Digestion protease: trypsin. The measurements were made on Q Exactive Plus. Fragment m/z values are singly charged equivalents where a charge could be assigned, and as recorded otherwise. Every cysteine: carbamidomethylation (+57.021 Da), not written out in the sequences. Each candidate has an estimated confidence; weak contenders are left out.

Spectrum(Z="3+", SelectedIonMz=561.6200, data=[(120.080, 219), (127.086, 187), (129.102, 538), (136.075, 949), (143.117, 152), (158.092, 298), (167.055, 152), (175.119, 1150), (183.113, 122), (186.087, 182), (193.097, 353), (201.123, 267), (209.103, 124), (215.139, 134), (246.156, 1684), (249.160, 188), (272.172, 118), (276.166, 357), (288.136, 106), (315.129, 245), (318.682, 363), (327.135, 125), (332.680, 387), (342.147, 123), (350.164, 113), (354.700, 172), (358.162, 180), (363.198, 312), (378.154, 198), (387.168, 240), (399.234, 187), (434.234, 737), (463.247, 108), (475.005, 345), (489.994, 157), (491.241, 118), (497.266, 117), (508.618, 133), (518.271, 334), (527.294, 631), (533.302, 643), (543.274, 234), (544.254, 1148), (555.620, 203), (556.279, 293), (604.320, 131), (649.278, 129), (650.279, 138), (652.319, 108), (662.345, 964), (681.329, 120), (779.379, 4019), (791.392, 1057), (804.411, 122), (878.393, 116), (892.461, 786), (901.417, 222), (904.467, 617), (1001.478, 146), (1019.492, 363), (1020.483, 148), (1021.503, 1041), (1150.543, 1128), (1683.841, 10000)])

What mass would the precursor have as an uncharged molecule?
By the relation M = (m/z − 1.00728) × 3, M is 1681.838 Da.

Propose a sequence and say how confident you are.
  RLEQHDLEEVASTR (99%)

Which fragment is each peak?
127.086 [b2-NH3²⁺]; 158.092 [y1-NH3]; 175.119 [y1]; 276.166 [y2]; 332.680 [b5²⁺]; 358.162 [DLE internal]; 363.198 [y3]; 399.234 [b3]; 434.234 [y4]; 527.294 [b4]; 533.302 [y5]; 555.620 [precursor-H2O³⁺]; 652.319 [b11-NH3²⁺]; 662.345 [y6]; 779.379 [b6]; 791.392 [y7]; 892.461 [b7]; 904.467 [y8]; 1001.478 [y9-H2O]; 1019.492 [y9]; 1021.503 [b8]; 1150.543 [b9]